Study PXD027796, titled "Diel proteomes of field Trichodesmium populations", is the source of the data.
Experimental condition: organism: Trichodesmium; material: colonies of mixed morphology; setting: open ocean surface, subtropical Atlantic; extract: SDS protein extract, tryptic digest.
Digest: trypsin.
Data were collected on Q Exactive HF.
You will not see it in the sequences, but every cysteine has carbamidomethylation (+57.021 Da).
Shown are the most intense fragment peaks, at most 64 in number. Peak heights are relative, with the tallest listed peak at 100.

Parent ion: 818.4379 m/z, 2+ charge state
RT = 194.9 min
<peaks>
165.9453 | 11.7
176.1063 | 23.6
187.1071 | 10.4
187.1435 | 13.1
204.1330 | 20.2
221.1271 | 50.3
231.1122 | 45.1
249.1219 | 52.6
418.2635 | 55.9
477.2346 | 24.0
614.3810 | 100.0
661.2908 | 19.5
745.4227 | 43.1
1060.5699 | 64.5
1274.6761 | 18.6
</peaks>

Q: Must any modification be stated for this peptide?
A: Nope.

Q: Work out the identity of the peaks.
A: y2 (204.1330); y4 (418.2635); y6 (614.3810); y7 (745.4227); y10 (1060.5699); y12 (1274.6761); b2 (249.1219); b4 (477.2346); y2-NH3 (187.1071); b2-H2O (231.1122); a2 (221.1271)

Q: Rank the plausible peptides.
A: FTIDVSDLMPVTLGK
Conf.: 99%

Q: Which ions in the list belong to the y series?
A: y2, y4, y6, y7, y10 and y12.

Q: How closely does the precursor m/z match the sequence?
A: The expected m/z is 818.4367, making the error +1.4 ppm.